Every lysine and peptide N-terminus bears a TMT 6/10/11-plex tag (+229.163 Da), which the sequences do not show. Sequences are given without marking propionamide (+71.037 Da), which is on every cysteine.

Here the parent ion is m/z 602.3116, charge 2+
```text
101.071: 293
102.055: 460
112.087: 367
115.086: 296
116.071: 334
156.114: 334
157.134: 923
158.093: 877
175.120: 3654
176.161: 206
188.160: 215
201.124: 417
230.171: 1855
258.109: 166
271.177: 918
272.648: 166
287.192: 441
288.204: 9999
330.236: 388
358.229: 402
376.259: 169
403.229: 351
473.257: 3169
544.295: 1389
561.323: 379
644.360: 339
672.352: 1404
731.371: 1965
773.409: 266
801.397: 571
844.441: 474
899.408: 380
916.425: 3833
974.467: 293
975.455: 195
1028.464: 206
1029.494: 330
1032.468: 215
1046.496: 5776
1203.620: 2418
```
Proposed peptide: GADAQEDLR (very high)
Formula: C46[13C]4H83N14[15N]O19
Error: -0.6 ppm
Cleavages seen: 8 of 8
Taxon: Mus musculus
Residues the ladder does not order: none
Ions assigned: imm(Q) 101.071, imm(E) 102.055, imm(R-NH3) 112.087, y1-NH3 158.093, y1 175.120, tag ion 230.171, QE internal 258.109, y2-NH3 271.177, b1 287.192, y2 288.204, a2 330.236, b2 358.229, y3 403.229, b3 473.257, b4 544.295, a5 644.360, b5 672.352, y6 731.371, b6 801.397, b7 916.425, p 1203.620

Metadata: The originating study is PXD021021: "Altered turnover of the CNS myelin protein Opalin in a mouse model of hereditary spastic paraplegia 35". Material from Mus musculus was analysed. The sample: material: brain myelin; mixed conditions: wild type and FA2H knockout at 6, 13 and 17 months. Enzymatic digestion was performed using trypsin. Analysis was carried out on LTQ Orbitrap Velos. The software merged each recognised isotope cluster into one peak at charge 1.